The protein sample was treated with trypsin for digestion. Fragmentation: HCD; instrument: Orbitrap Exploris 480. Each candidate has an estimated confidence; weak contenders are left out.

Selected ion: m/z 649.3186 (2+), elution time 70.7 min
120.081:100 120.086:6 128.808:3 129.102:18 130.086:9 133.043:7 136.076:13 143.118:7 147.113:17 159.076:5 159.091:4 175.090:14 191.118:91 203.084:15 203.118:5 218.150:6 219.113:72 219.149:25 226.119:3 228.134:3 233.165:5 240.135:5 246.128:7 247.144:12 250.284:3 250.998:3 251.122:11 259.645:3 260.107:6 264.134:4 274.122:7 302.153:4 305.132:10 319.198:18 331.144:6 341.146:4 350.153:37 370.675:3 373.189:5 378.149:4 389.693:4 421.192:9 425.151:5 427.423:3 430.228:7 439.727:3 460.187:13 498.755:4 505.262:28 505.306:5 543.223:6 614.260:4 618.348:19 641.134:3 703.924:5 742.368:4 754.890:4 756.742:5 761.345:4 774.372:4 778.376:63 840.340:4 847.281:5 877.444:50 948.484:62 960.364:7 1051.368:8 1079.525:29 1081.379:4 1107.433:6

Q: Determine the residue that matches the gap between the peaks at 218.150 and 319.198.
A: Observed difference: 101.048. Matching residue: threonine (T). Residue mass: 101.048.

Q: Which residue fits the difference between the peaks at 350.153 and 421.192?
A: The gap equals 71.039 and corresponds to alanine (A), which has a residue mass of 71.037.

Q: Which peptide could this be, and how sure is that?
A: AFMAVC[Carbamidomethyl]IE[Carbamidomethyl]TAK [probable]

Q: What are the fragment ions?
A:
m/z 147.113: y1
m/z 218.150: y2
m/z 319.198: y3
m/z 505.262: y4
m/z 618.348: y5
m/z 778.376: y6
m/z 389.693: y6^2
m/z 877.444: y7
m/z 948.484: y8
m/z 1079.525: y9
m/z 219.113: b2
m/z 350.153: b3
m/z 421.192: b4
m/z 129.102: y1-18
m/z 130.086: y1-17
m/z 761.345: y6-17
m/z 191.118: a2
m/z 175.090: int(MA-28)
m/z 203.084: int(MA)
m/z 246.128: int(C[Carbamidomethyl]I-28)
m/z 260.107: int(VC[Carbamidomethyl])
m/z 274.122: int(C[Carbamidomethyl]I)
m/z 302.153: int(MAV)
m/z 331.144: int(AVC[Carbamidomethyl])
m/z 373.189: int(VC[Carbamidomethyl]I)
m/z 460.187: int(C[Carbamidomethyl]IE[Carbamidomethyl])
m/z 120.081: imm. F
m/z 133.043: imm. C(cam)

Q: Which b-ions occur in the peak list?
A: b2, b3 and b4.

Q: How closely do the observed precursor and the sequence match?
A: m/z calculated: 649.3176. Resulting error: +1.6 ppm.